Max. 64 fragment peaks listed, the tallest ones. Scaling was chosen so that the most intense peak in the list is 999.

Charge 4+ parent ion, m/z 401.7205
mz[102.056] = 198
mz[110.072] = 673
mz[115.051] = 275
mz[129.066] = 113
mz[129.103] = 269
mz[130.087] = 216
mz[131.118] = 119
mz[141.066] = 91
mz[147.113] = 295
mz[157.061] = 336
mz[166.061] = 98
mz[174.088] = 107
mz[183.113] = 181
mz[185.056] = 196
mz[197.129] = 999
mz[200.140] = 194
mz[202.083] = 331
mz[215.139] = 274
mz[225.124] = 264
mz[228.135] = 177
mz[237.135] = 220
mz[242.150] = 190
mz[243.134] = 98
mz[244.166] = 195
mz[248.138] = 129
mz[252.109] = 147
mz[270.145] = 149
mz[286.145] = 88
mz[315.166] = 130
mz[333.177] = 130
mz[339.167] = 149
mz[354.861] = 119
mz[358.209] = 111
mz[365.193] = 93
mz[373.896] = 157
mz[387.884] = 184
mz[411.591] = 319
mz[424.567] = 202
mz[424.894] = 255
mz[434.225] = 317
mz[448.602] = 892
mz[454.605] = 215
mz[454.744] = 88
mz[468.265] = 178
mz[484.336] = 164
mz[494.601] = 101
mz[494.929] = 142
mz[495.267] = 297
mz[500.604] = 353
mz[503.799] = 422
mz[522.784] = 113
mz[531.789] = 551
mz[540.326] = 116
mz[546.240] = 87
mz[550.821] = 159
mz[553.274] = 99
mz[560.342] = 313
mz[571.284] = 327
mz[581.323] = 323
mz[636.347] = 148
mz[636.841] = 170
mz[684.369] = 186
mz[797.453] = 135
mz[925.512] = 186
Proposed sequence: SNLQVHQIIHTGEK
Assignment confidence: 99%
Competing matches: none found
Modified residues: none; Calculated monoisotopic mass: 1602.8478 Da; Error: +3.2 ppm; Cleavages seen: 11 of 13; Precursor neutral mass: 1602.853 Da; Order not shown by the fragments: S1-N2, G12-E13
Peak annotations:
ion	m/z
Imm-E	102.056
Imm-H	110.072
y1-H2O	129.103
y1-NH3	130.087
y1	147.113
a2	174.088
b2-NH3	185.056
b2	202.083
y5²⁺	286.145
b3	315.166
y3	333.177
y9³⁺	354.861
int QVH	365.193
y10³⁺	387.884
b11³⁺	424.567
y4	434.225
y8-NH3²⁺	454.744
y12³⁺	468.265
y9-H2O²⁺	522.784
y9²⁺	531.789
y5-H2O	553.274
y5	571.284
y10²⁺	581.323
b11²⁺	636.347
y11-NH3²⁺	636.841
y6	684.369
y7	797.453
y8	925.512

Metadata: Species: Homo sapiens. Sample conditions: strain: U2OS; material: cells; method: Q Exactive HF; fraction: F4. Digested with trypsin. Dissociation method: HCD.